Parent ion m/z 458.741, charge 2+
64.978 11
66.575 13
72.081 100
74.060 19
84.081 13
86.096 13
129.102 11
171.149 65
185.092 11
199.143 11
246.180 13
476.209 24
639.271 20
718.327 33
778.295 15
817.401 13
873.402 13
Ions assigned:
* 246.18 = y2 +VK
* 718.33 = y6
* 817.40 = y7 +V
* 199.14 = b2 +VV
* 129.10 = y1-H2O
* 171.15 = a2
* 72.08 = immonium V
* 84.08 = immonium K-NH3
Proposed peptide: VVDNQDVK
Certainty: 0.90
Modifications: none; Elemental formula: C38H65N11O15; Calculated monoisotopic mass: 915.4662 Da; Intensity explained: 65%; Cleavages seen: 3 of 7; Residues the ladder does not order: D3-D6, V7-K8

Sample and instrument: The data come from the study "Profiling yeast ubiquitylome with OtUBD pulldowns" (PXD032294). This sample is of Saccharomyces cerevisiae origin. The sample: material: whole cell lysate, affinity pulldown eluate; medium: YPD; time: mid-exponential phase. The proteins had been digested by trypsin. Spectra from Q Exactive.